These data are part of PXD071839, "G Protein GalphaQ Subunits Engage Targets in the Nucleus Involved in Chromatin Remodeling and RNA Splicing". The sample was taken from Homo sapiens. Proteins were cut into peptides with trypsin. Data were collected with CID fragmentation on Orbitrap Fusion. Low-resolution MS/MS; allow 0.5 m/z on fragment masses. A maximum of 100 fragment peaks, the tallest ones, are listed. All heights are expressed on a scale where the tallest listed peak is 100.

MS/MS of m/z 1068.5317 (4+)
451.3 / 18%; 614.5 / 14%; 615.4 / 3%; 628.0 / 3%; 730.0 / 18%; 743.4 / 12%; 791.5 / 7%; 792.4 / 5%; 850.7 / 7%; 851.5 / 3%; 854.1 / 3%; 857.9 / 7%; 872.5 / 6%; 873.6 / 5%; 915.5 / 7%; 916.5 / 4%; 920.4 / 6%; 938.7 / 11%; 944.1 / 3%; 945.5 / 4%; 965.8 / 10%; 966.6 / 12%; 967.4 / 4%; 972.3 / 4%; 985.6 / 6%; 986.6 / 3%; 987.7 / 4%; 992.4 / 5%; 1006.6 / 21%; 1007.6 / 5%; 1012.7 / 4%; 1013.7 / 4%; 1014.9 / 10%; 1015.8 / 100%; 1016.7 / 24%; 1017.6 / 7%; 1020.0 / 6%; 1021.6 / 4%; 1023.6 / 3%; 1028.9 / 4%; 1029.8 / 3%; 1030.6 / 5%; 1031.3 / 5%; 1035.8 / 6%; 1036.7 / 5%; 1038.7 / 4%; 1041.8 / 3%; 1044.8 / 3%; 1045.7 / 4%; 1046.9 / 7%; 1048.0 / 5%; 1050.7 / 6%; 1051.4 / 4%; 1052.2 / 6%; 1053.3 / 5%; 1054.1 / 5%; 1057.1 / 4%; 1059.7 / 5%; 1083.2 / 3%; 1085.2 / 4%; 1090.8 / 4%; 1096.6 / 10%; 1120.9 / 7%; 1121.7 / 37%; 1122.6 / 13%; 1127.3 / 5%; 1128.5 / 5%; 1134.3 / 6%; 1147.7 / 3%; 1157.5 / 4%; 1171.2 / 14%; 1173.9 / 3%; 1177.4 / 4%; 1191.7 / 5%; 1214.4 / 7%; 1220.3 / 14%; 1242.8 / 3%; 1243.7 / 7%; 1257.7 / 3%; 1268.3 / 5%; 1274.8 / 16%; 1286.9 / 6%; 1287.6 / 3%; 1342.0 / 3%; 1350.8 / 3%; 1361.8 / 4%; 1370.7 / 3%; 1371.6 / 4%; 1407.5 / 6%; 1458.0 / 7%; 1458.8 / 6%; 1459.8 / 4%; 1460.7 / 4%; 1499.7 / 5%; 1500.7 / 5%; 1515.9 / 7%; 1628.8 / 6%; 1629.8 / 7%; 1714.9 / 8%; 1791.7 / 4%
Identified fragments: 451.3 is y1; 614.5 is y2; 743.4 is y3; 872.5 is y4; 985.6 is y5; 730.0 is y9^2; 1121.7 is y16^2; 1171.2 is y17^2; 965.8 is b12^2; 1096.6 is y6-H2O; 1015.8 is b13^2 or y14^2; 615.4 is y2 13C; 986.6 is y5 13C
Best match: [TMTpro]-GDEDTK[TMTpro]DDSEETVPNPFSQLTDQELEEYK[TMTpro]
Estimated probability: 99%
Close rivals: n/a
PTMs: a TMTpro tag on the N-terminus, a TMTpro tag on K6 and a TMTpro tag on K29 | Monoisotopic mass: 4270.0747 Da | Backbone bonds with an ion: 8 of 28 | From protein: Beta-adducin (ADD2, P35612) | Species: Homo sapiens | Neutral mass: 4270.098 Da | Residues the ladder does not order: G1-T12, P14-L20, T21-E24